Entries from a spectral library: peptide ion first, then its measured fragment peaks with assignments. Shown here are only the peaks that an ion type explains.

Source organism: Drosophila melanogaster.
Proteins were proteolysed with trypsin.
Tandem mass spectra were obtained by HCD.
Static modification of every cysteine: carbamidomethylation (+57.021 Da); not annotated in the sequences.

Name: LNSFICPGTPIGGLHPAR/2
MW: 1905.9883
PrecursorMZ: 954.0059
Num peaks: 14
120.081 12 imm. F
175.120 22 y1
246.157 15 y2
297.157 15 b3-H2O
315.167 13 b3
325.188 12 internal-PIGG
343.212 16 y3
462.238 12 b4
650.371 23 y6
917.535 58 y9
1075.602 13 y11
1172.660 100 y12
1332.692 51 y13
1445.762 16 y14
Assignment confidence: confident, 98%